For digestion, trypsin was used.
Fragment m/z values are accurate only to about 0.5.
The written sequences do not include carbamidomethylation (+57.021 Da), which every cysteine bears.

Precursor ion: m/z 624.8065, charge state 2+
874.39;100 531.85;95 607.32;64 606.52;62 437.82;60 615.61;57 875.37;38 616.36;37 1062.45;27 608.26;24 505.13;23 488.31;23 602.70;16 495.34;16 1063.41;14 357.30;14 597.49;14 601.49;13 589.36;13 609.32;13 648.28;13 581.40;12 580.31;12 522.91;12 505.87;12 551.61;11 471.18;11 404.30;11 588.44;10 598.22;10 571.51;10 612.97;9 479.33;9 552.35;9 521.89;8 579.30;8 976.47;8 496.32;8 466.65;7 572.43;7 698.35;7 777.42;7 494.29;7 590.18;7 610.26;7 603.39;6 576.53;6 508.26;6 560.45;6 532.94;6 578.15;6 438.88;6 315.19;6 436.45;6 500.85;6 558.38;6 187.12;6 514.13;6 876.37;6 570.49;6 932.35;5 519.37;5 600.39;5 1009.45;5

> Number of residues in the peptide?
The peptide is 11 residues long.

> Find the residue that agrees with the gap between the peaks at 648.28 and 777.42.
Gap 129.14: glutamate (E), residue mass 129.04.

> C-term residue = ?
That is arginine (R).

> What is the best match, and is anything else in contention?
SVSTPEEDKTR
Match confidence: 99%

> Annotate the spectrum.
mz,ion
187.12,b2
357.30,b4-18
404.30,y3
437.82,y7^2
488.31,y8^2
519.37,y4
522.91,y9-18^2
531.85,y9^2
581.40,y10^2
601.49,b6
615.61,p-18^2
648.28,y5
777.42,y6
874.39,y7
875.37,y7 iso1
1062.45,y9
1063.41,y9 iso1

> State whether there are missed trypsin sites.
1, located after K9.

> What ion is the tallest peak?
m/z 874.39 = y7; the last 7 residues (PEEDKTR), charge 1+.

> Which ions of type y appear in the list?
y3, y4, y5, y6, y7, y8, y9 and y10.

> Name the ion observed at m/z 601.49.
m/z 601.49, ion b6, the first 6 residues (SVSTPE), charge 1+.